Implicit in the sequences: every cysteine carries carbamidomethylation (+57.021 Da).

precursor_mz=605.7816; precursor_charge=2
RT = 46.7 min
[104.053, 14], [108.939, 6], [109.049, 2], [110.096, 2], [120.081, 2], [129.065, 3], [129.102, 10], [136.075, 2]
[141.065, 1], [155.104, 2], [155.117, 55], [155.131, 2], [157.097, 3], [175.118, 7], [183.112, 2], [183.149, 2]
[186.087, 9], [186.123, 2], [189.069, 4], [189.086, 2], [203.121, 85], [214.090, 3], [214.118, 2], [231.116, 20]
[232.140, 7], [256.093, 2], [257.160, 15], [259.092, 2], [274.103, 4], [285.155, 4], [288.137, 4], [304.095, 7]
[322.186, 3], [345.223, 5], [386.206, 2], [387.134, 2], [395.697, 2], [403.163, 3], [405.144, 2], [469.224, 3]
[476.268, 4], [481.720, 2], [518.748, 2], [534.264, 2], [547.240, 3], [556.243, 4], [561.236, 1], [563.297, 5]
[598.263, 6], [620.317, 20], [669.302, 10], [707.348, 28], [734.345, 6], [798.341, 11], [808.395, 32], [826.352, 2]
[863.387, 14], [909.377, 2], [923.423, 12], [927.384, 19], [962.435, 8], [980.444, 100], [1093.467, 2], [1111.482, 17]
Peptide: VMGDTSGSMLGR [very high]
PTMs: none
Elemental formula: C47H83N15O18S2
Calculated monoisotopic mass: 1209.5482 Da
Matched intensity: 65%
Bond coverage: 11 of 11
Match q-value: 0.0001
Source protein: Clp R domain-containing protein (AXG93_2528s1600, A0A176WPN8)
Residues: 180-191
Measured neutral mass: 1209.549 Da
Order not fixed by the main ion series: none
Fragment assignments:
[104.053, 14] [imm. M], [108.939, 6] [none], [109.049, 2] [none], [110.096, 2] [none], [120.081, 2] [none], [129.065, 3] [none], [129.102, 10] [none], [136.075, 2] [none]
[141.065, 1] [none], [155.104, 2] [none], [155.117, 55] [none], [155.131, 2] [none], [157.097, 3] [none], [175.118, 7] [y1], [183.112, 2] [none], [183.149, 2] [none]
[186.087, 9] [none], [186.123, 2] [none], [189.069, 4] [internal MG], [189.086, 2] [internal TS], [203.121, 85] [a2], [214.090, 3] [none], [214.118, 2] [none], [231.116, 20] [b2]
[232.140, 7] [y2], [256.093, 2] [internal GDT-18], [257.160, 15] [none], [259.092, 2] [none], [274.103, 4] [internal GDT], [285.155, 4] [none], [288.137, 4] [b3], [304.095, 7] [internal MGD]
[322.186, 3] [none], [345.223, 5] [y3], [386.206, 2] [none], [387.134, 2] [none], [395.697, 2] [y8-18(2+)], [403.163, 3] [b4], [405.144, 2] [internal MGDT], [469.224, 3] [none]
[476.268, 4] [y4], [481.720, 2] [y10-18(2+)], [518.748, 2] [none], [534.264, 2] [none], [547.240, 3] [y11-18(2+)], [556.243, 4] [y11(2+)], [561.236, 1] [none], [563.297, 5] [y5]
[598.263, 6] [none], [620.317, 20] [y6], [669.302, 10] [none], [707.348, 28] [y7], [734.345, 6] [none], [798.341, 11] [none], [808.395, 32] [y8], [826.352, 2] [none]
[863.387, 14] [none], [909.377, 2] [none], [923.423, 12] [y9], [927.384, 19] [none], [962.435, 8] [y10-18], [980.444, 100] [y10], [1093.467, 2] [y11-18], [1111.482, 17] [y11]

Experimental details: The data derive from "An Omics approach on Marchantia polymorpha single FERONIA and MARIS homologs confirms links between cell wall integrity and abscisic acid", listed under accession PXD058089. Origin (species): Marchantia polymorpha. Recorded for this sample: run type: fraction series; material: thallus with rhizoids; pooled conditions: Tak-1, Tak-2, Mpfer-1, Mpmri-1; extract: strong cation exchange fractionation; fraction: SCX fraction 6. Proteins were digested with trypsin. Setup: Q Exactive Plus, HCD.